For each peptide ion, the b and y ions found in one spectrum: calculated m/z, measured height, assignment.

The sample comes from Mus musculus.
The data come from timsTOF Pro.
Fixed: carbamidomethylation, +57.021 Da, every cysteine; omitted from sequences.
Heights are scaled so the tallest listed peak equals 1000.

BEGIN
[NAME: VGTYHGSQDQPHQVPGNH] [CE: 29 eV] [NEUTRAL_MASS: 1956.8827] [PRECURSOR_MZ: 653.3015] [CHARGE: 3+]
327.141,144 = y3;
394.694,430 = y7++;
421.208,269 = b4;
424.194,632 = y4;
443.220,529 = y8++;
473.207,341 = b9++;
507.249,282 = y9++;
523.262,673 = y5;
537.236,354 = b10++;
558.267,838 = b5;
564.763,188 = y10++;
585.762,314 = b11++;
615.289,58 = b6;
628.792,480 = y11++;
651.321,184 = y6;
654.292,1000 = b12++;
672.308,395 = y12++;
700.819,690 = y13++;
702.321,99 = b7;
718.321,399 = b13++;
767.855,292 = b14++;
769.348,861 = y14++;
788.380,282 = y7;
830.379,269 = b8;
844.892,332 = b16++;
850.880,296 = y15++;
885.433,556 = y8;
901.404,256 = y16++;
901.914,462 = b17++;
929.914,287 = y17++;
945.406,350 = b9;
1073.465,184 = b10
END

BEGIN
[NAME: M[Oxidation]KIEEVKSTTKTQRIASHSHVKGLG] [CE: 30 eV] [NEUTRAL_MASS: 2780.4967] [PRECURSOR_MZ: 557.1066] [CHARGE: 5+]
349.203,667 = y7++;
374.240,1000 = y4;
473.308,552 = y5;
518.264,782 = b4;
610.367,678 = y6;
631.360,379 = y12++;
647.307,540 = b5;
697.399,483 = y7;
746.375,540 = b6;
860.484,839 = y16++;
911.008,575 = y17++;
954.524,552 = y18++
END

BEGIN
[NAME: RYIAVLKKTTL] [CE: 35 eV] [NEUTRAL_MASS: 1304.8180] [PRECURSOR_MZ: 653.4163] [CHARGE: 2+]
504.293,800 = b4;
590.387,500 = y5;
603.361,1000 = b5;
716.445,240 = b6;
844.540,370 = b7;
1073.683,230 = b9
END

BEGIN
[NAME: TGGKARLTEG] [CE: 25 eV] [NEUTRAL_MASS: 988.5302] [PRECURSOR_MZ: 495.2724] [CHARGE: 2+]
415.230,884 = b5;
575.315,493 = y5;
646.352,753 = y6;
684.415,406 = b7;
774.447,1000 = y7;
785.463,594 = b8;
831.468,522 = y8;
888.490,594 = y9
END

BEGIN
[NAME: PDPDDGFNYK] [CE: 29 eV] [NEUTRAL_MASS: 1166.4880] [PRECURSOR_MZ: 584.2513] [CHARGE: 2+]
424.219,342 = y3;
540.194,484 = b5;
571.287,148 = y4;
597.215,355 = b6;
628.309,729 = y5;
743.336,348 = y6;
858.326,439 = b8;
858.363,568 = y7;
955.416,1000 = y8;
1021.390,303 = b9;
1070.443,194 = y9
END

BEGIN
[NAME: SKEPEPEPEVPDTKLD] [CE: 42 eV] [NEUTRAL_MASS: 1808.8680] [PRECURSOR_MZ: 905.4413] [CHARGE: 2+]
345.177,722 = b3;
375.224,611 = y3;
442.230,722 = b4;
476.271,583 = y4;
571.272,792 = b5;
688.351,875 = y6;
797.368,1000 = b7;
1013.515,611 = y9;
1023.463,764 = b9
END

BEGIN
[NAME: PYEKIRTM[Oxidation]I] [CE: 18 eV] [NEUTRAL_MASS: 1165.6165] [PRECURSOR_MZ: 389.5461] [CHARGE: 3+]
316.176,788 = b5++;
325.189,720 = y5++;
380.185,161 = y3;
389.236,585 = y6++;
390.166,1000 = b3;
444.751,729 = b7++;
453.758,898 = y7++;
518.261,822 = b4;
518.268,822 = b8++;
535.289,763 = y8++;
536.286,508 = y4;
649.370,203 = y5;
777.465,508 = y6
END

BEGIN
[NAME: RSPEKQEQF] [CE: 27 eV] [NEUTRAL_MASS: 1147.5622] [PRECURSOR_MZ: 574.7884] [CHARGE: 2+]
341.193,878 = b3;
423.187,314 = y3;
470.236,800 = b4;
551.246,343 = y4;
598.331,900 = b5;
679.341,157 = y5;
726.389,300 = b6;
855.432,1000 = b7;
905.436,207 = y7;
983.490,150 = b8;
992.468,314 = y8
END

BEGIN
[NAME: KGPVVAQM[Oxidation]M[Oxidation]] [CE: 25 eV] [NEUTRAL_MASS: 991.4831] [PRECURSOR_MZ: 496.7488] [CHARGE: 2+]
441.147,892 = y3;
481.313,908 = b5;
512.184,308 = y4;
552.350,785 = b6;
680.409,1000 = b7;
827.444,908 = b8
END

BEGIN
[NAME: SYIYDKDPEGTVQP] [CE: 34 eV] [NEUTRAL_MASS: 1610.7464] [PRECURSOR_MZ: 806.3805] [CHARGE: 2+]
343.198,720 = y3;
364.187,542 = b3;
444.245,561 = y4;
501.267,467 = y5;
527.250,551 = b4;
642.277,1000 = b5;
727.362,514 = y7;
770.372,84 = b6;
842.389,458 = y8;
885.399,636 = b7;
970.484,327 = y9;
982.452,467 = b8;
1085.511,691 = y10
END

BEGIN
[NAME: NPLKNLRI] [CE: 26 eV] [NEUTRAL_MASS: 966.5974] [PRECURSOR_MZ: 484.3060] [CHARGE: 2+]
325.187,255 = b3;
401.287,104 = y3;
453.282,201 = b4;
515.330,1000 = y4;
567.325,85 = b5;
643.425,317 = y5;
680.409,193 = b6;
756.509,243 = y6;
853.562,85 = y7
END

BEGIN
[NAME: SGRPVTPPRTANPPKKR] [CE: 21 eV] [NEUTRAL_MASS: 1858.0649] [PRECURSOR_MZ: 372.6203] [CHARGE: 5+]
299.669,855 = b6++;
301.162,701 = b3;
313.211,825 = y5++;
398.215,587 = b4;
431.309,557 = y3;
497.283,814 = b5;
528.362,763 = y4;
534.325,1000 = y9++;
560.815,516 = b11++;
582.852,629 = y10++;
598.331,474 = b6;
625.414,835 = y5;
631.378,990 = y11++;
681.902,196 = y12++
END

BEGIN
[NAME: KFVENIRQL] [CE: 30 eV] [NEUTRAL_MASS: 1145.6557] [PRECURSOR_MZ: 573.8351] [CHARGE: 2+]
375.239,453 = b3;
416.262,184 = y3;
504.282,170 = b4;
529.346,189 = y4;
618.325,42 = b5;
643.389,439 = y5;
731.409,231 = b6;
772.431,514 = y6;
871.500,1000 = y7;
887.510,434 = b7;
1018.568,764 = y8
END